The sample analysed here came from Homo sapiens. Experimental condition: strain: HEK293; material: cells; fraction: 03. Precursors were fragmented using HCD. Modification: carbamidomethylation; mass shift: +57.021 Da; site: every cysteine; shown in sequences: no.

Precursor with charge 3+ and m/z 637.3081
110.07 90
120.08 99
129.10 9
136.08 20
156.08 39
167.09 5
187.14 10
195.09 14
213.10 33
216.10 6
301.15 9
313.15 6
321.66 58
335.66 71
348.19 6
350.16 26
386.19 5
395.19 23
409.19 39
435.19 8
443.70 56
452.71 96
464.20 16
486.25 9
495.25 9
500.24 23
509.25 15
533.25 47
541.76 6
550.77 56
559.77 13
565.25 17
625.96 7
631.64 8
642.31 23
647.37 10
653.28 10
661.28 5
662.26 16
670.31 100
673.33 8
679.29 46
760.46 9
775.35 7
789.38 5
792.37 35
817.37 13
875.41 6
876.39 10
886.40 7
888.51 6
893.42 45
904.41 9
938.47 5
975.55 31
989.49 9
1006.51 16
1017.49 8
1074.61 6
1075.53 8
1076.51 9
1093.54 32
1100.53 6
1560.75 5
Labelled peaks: 670.31 (b5+); 120.08 (imm F); 452.71 (b7++); 110.07 (imm H); 335.66 (b5++); 550.77 (b9-H2O++); 443.70 (b7-H2O++); 533.25 (b4+); 679.29 (y6+); 893.42 (y8+); 409.19 (b6++); 156.08 (y1+); 792.37 (y7+); 213.10 (y2+); 1093.54 (y10+); 350.16 (y3+); 500.24 (b8-H2O++); 642.31 (a5+); 565.25 (y5+); 1006.51 (y9+); 662.26 (y6-NH3+); 464.20 (y4+); 509.25 (b8++); 195.09 (y2-H2O+); 559.77 (b9++); 817.37 (b6+); 653.28 (b5-NH3+); 876.39 (y8-NH3+); 989.49 (a8+); 904.41 (b7+); 1076.51 (y10-NH3+); 1017.49 (b8+); 673.33 (b11++); 631.64 (precursor-NH3+++); 1075.53 (y10-H2O+); 886.40 (b7-H2O+); 775.35 (y7-NH3+); 875.41 (y8-H2O+); 216.10 (int NT); 1100.53 (b9-H2O+); 661.28 (y6-H2O+); 789.38 (a6+); 1560.75 (b13+)
Call: DRFNHFSLTLNTNHGH
Conf.: 99%
Mods: none | Chemical formula: C83H120N28O25 | Calculated mass: 1908.8979 Da | Share of listed intensity explained: 82% | Protein's organism: Homo sapiens